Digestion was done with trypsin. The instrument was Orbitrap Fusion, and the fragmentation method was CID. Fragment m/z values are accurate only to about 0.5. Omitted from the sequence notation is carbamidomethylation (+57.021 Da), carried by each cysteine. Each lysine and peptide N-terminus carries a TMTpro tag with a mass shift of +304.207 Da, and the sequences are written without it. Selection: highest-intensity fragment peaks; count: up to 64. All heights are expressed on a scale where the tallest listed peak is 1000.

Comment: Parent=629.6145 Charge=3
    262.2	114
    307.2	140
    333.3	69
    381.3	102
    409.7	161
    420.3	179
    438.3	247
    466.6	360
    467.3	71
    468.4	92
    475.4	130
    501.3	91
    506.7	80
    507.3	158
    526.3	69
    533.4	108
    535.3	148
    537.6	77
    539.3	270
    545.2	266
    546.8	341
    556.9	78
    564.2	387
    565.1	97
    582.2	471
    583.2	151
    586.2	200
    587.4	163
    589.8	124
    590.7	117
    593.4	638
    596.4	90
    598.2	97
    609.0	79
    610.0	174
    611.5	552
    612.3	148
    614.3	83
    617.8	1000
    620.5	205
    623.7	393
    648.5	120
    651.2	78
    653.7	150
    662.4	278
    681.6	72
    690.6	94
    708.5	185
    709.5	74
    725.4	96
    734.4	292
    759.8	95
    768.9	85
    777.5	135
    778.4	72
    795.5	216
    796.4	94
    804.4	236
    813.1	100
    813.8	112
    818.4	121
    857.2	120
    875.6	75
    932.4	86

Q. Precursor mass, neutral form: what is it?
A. From (m/z − 1.00728) × 3 we get 1885.822 Da.

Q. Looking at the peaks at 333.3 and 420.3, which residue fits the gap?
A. The gap is 87.0, which matches serine (S), residue mass 87.0.

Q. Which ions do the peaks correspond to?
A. [(262.2, "y2+"), (333.3, "y3+"), (420.3, "y4+"), (438.3, "b10++"), (466.6, "b11++"), (506.7, "y11++"), (507.3, "y5+"), (526.3, "y12-H2O++"), (533.4, "b4+"), (535.3, "y12++"), (546.8, "b12++"), (564.2, "y13++ or y6+"), (610.0, "b14-H2O++"), (623.7, "prec-H2O+++"), (651.2, "y7+"), (662.4, "b15++"), (708.5, "y8+"), (709.5, "y8+ isotope"), (734.4, "b17++"), (768.9, "b18-H2O++"), (795.5, "y9+"), (796.4, "y9+ isotope"), (818.4, "b9+"), (857.2, "b20++"), (875.6, "b10+"), (932.4, "b11+")]

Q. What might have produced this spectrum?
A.
- GGGGGGGGGGGCSGSGSSASR | 99%

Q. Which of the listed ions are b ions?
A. b4, b9, b10, b11, b12, b15, b17 and b20.

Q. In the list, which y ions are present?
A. y2, y3, y4, y5, y7, y8, y9, y11 and y12.

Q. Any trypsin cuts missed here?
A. Missed sites: 0.